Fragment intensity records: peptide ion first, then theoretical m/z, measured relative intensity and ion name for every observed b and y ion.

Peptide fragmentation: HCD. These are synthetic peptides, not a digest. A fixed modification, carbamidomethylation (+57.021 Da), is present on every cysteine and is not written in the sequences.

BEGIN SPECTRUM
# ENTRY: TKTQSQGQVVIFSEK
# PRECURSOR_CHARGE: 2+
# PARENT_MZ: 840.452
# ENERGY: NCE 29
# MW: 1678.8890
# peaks
(147.113, 76) [y1]
(230.150, 84) [b2]
(276.155, 18) [y2]
(331.198, 16) [b3]
(363.187, 44) [y3]
(510.256, 100) [y4]
(529.285, 18) [b10(2+)]
(623.340, 53) [y5]
(675.357, 13) [y12(2+)]
(722.408, 33) [y6]
(789.928, 59) [y14(2+)]
(821.477, 19) [y7]
(859.427, 15) [b8]
(958.495, 22) [b9]
(1006.557, 54) [y9]
(1057.564, 23) [b10]
(1134.615, 21) [y10]
(1170.648, 17) [b11]
(1221.647, 65) [y11]
(1349.706, 19) [y12]
(1450.754, 55) [y13]
END SPECTRUM

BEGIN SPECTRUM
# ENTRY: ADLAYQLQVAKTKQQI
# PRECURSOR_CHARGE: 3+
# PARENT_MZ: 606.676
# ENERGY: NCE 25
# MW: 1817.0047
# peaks
(132.102, 1) [y1]
(187.071, 11) [b2]
(260.160, 2) [y2]
(300.155, 30) [b3]
(371.193, 12) [b4]
(373.232, 1) [y6(2+)]
(388.219, 2) [y3]
(408.751, 1) [y7(2+)]
(458.285, 2) [y8(2+)]
(516.314, 1) [y4]
(522.314, 4) [y9(2+)]
(534.256, 3) [b5]
(578.856, 13) [y10(2+)]
(601.332, 1) [b11(2+)]
(617.362, 3) [y5]
(642.885, 23) [y11(2+)]
(662.314, 1) [b6]
(715.904, 5) [b13(2+)]
(724.417, 100) [y12(2+)]
(745.457, 3) [y6]
(759.936, 72) [y13(2+)]
(775.398, 1) [b7]
(816.478, 28) [y14(2+)]
(816.494, 28) [y7]
(843.962, 1) [b15(2+)]
(873.991, 6) [y15(2+)]
(915.562, 3) [y8]
(1002.525, 1) [b9]
(1043.621, 2) [y9]
(1156.705, 2) [y10]
END SPECTRUM

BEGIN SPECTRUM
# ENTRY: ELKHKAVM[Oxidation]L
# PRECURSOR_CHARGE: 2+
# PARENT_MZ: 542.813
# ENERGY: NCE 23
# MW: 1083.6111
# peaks
(243.134, 7) [b2]
(279.137, 34) [y2]
(354.214, 5) [b6(2+)]
(357.702, 10) [y6(2+)]
(371.229, 11) [b3]
(378.206, 9) [y3]
(421.749, 49) [y7(2+)]
(449.243, 8) [y4]
(477.266, 100) [b8(2+)]
(478.292, 37) [y8(2+)]
(577.338, 18) [y5]
(636.383, 7) [b5]
(707.420, 5) [b6]
(714.397, 82) [y6]
(806.488, 26) [b7]
(842.492, 25) [y7]
END SPECTRUM

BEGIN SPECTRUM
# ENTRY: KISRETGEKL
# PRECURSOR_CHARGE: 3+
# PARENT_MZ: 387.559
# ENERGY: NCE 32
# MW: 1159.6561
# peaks
(132.102, 62) [y1]
(260.197, 37) [y2]
(389.239, 4) [y3]
(446.261, 6) [y4]
(451.241, 41) [b8(2+)]
(460.246, 100) [y8(2+)]
(515.288, 7) [b9(2+)]
(516.788, 62) [y9(2+)]
(547.309, 6) [y5]
(715.410, 4) [b6]
(772.431, 13) [b7]
(901.474, 74) [b8]
(919.484, 40) [y8]
END SPECTRUM

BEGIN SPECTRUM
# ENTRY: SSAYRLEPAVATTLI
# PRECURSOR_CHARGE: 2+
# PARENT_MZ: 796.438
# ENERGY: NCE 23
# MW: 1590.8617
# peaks
(132.102, 3) [y1]
(245.186, 45) [y2]
(346.234, 18) [y3]
(409.172, 1) [b4]
(447.281, 21) [y4]
(488.248, 5) [b9(2+)]
(518.318, 27) [y5]
(537.783, 46) [b10(2+)]
(565.273, 4) [b5]
(573.301, 100) [b11(2+)]
(617.387, 6) [y6]
(623.825, 46) [b12(2+)]
(674.349, 38) [b13(2+)]
(678.357, 6) [b6]
(730.891, 48) [b14(2+)]
(785.477, 32) [y8]
(807.400, 69) [b7]
(904.452, 2) [b8]
(914.519, 2) [y9]
(975.489, 17) [b9]
(1074.558, 79) [b10]
(1145.595, 40) [b11]
(1246.643, 27) [b12]
(1347.690, 27) [b13]
(1460.774, 3) [b14]
END SPECTRUM

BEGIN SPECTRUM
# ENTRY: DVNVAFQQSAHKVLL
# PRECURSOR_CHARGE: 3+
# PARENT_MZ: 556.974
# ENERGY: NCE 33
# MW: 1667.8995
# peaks
(132.102, 47) [y1]
(215.103, 95) [b2]
(245.186, 43) [y2]
(329.146, 100) [b3]
(340.726, 2) [y6(2+)]
(344.254, 3) [y3]
(428.214, 13) [b4]
(448.272, 4) [y8(2+)]
(472.349, 19) [y4]
(512.301, 15) [y9(2+)]
(585.835, 28) [y10(2+)]
(609.408, 17) [y5]
(621.354, 53) [y11(2+)]
(663.333, 6) [b12(2+)]
(670.888, 10) [y12(2+)]
(680.445, 6) [y6]
(727.909, 17) [y13(2+)]
(767.477, 14) [y7]
(895.536, 11) [y8]
(1023.595, 7) [y9]
(1170.663, 7) [y10]
(1241.700, 8) [y11]
END SPECTRUM